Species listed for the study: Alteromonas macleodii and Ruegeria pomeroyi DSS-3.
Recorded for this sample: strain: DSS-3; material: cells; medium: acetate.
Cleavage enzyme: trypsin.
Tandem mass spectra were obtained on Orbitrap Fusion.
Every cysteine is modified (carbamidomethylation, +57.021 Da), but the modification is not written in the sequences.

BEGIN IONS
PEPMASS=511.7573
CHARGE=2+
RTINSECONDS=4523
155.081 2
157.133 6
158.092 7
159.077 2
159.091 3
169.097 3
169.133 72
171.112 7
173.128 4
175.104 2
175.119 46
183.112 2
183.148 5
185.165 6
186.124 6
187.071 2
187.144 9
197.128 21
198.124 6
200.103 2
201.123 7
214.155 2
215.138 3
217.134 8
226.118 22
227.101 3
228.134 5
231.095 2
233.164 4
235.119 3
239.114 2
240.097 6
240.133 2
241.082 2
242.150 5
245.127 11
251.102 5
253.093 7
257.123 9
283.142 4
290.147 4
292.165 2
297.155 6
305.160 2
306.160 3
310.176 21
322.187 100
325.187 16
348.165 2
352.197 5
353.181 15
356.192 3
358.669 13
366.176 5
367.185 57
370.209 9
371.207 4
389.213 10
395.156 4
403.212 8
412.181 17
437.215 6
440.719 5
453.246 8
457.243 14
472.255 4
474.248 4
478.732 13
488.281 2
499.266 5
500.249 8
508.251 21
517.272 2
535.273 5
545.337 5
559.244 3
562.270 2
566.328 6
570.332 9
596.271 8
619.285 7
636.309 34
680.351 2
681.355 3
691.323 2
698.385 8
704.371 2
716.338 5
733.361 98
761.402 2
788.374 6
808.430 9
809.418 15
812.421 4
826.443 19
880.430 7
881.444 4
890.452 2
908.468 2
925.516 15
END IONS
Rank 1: AAFPQADFR
Chance of being right: 99%
Modified residues: none; Molecular formula: C47H67N13O13; Error: +1.9 ppm; Matched intensity: 49%; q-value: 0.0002; Protein: D-isomer specific 2-hydroxyacid dehydrogenase family protein (SPO1700, Q5LSR6); Position in protein: 23-31; Taxon: Ruegeria pomeroyi; Stretches of unproven order: none
Peak assignments: 158.092 y1-NH3 | 159.077 int(AD-CO) | 175.119 y1 | 187.071 int(AD) | 198.124 int(PQ-CO) | 200.103 int(QA) | 217.134 int(FP-CO) | 226.118 int(PQ) | 245.127 int(FP) | 290.147 b3 | 297.155 int(PQA) | 305.160 y2-NH3 | 322.187 y2 | 358.669 y6-NH3 2+ | 367.185 y6 2+ | 412.181 int(PQAD) | 437.215 y3 | 440.719 y7 2+ | 508.251 y4 | 619.285 y5-NH3 | 636.309 y5 | 716.338 y6-NH3 | 733.361 y6 | 880.430 y7
Another precursor seems to contribute: PVQQLFYK, 2+, precursor 511.79. Ions: 197.128 b2 | 310.176 y2 | 325.187 b3 | 453.246 b4 | 457.243 y3 | 566.328 b5 | 570.332 y4 | 698.385 y5 | 826.443 y6 | 925.516 y7